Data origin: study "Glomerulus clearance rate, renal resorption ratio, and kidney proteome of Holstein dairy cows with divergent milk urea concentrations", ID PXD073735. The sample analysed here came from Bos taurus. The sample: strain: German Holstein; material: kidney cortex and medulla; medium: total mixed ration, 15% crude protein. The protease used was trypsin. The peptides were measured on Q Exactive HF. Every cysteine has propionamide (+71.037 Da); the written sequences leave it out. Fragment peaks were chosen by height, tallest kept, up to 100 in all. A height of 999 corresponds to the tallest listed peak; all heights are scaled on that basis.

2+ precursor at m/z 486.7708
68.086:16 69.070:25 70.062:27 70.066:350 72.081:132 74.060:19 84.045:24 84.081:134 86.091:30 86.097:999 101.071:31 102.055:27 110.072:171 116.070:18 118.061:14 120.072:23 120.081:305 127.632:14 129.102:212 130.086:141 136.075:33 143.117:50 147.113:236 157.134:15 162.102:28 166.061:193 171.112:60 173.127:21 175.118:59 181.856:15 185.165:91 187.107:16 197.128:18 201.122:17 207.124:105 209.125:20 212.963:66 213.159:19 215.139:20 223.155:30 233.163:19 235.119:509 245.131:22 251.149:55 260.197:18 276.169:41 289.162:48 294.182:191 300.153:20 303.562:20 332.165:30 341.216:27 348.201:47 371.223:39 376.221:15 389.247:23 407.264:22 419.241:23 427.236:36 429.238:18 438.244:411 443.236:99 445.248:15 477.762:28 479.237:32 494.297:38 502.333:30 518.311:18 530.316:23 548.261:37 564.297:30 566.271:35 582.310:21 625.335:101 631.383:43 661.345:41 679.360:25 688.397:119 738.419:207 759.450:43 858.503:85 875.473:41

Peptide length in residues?
It contains 8 residues.

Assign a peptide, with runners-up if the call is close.
PHLMSIFK
Confidence: 0.99

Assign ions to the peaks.
- 147.113: y1
- 294.182: y2
- 407.264: y3
- 494.297: y4
- 625.335: y5
- 738.419: y6
- 875.473: y7
- 438.244: y7 2+
- 235.119: b2
- 348.201: b3
- 479.237: b4
- 566.271: b5
- 679.360: b6
- 129.102: y1-H2O
- 130.086: y1-NH3
- 276.169: y2-H2O
- 429.238: y7-H2O 2+
- 548.261: b5-H2O
- 661.345: b6-H2O
- 207.124: a2
- 477.762: p-H2O 2+
- 173.127: int SI-CO
- 201.122: int SI
- 223.155: int HL-CO
- 245.131: int LM
- 251.149: int HL
- 332.165: int LMS
- 445.248: int LMSI
- 70.066: imm(P)
- 84.081: imm(K-NH3)
- 86.097: imm(L/I)
- 110.072: imm(H)
- 120.081: imm(F)